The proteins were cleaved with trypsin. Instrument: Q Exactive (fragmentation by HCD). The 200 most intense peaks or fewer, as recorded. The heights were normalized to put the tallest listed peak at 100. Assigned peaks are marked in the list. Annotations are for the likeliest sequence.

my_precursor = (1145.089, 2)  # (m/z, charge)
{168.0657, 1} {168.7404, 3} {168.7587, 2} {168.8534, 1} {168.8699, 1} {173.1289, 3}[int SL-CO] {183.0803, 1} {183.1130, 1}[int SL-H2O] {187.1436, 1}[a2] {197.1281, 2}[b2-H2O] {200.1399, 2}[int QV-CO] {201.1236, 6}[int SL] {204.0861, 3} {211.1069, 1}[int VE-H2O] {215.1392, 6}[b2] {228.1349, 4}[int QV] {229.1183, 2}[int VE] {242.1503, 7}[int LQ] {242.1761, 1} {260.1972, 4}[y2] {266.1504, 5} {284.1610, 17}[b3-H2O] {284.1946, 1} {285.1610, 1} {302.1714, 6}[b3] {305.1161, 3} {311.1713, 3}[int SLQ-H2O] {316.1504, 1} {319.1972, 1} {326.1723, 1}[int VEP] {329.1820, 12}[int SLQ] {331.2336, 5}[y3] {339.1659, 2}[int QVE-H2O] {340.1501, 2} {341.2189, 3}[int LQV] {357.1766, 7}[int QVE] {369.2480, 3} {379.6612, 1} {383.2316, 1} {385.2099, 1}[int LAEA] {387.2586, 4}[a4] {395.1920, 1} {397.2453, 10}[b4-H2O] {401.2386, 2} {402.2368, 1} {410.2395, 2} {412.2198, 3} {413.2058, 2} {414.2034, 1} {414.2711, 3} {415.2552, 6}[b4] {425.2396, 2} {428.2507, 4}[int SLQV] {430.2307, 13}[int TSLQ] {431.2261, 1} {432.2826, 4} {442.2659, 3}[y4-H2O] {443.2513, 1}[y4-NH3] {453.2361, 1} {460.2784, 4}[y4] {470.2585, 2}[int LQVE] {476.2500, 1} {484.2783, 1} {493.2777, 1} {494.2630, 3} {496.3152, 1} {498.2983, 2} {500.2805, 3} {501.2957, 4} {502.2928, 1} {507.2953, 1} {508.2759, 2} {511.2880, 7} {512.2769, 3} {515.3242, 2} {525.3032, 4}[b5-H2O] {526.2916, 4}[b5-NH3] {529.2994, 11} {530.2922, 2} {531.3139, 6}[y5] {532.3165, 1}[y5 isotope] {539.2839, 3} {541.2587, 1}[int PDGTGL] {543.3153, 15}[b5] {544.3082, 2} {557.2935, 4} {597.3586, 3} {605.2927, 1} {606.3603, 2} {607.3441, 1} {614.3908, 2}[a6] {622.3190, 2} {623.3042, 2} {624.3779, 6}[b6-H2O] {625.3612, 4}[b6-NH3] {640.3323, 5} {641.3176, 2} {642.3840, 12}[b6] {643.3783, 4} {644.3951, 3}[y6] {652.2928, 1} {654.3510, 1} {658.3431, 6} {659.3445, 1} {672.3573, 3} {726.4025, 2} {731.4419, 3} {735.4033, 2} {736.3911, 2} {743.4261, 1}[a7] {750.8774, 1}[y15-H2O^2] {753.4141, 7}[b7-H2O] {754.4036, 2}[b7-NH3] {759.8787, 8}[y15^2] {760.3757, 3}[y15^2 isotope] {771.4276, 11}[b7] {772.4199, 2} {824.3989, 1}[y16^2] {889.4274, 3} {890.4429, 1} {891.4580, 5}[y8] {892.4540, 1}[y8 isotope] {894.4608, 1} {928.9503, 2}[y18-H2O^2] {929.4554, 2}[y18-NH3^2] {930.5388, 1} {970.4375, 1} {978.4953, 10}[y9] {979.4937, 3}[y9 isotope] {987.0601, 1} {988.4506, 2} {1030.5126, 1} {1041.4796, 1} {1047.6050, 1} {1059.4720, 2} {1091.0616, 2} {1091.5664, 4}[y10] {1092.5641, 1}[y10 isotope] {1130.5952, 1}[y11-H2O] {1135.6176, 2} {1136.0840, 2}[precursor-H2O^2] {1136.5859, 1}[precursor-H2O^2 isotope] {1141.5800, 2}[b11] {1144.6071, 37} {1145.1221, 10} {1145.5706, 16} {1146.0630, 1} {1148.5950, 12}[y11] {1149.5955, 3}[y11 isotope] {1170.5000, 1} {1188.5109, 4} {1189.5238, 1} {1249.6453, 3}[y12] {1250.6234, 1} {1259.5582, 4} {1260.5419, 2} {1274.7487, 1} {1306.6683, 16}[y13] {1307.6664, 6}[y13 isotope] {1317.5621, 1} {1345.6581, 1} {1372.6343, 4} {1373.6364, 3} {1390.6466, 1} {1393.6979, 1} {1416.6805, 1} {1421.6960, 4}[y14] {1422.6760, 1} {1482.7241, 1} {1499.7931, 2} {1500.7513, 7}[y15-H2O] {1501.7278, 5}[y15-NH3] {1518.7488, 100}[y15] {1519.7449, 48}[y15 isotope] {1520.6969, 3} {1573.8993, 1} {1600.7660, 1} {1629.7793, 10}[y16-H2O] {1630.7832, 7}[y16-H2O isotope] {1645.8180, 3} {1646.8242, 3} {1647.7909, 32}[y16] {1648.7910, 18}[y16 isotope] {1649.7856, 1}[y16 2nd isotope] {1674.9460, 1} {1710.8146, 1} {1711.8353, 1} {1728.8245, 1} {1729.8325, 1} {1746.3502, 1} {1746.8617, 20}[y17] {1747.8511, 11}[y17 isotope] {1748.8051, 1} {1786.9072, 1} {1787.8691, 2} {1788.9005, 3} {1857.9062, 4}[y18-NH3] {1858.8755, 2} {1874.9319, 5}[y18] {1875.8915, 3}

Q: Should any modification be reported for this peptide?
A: Yes. On the peptide: carbamidomethylation on C15.

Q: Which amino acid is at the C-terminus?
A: K, lysine.

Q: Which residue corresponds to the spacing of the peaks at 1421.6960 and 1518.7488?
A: The gap is 97.0528, which matches proline (P), residue mass 97.0528.

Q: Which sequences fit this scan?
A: ITSLQVEPDGTGLSC(+57.02)SLAEAIK
Match confidence: 0.99

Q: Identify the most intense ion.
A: m/z 1518.7488, ion y15, the last 15 residues (PDGTGLSCSLAEAIK), charge 1+.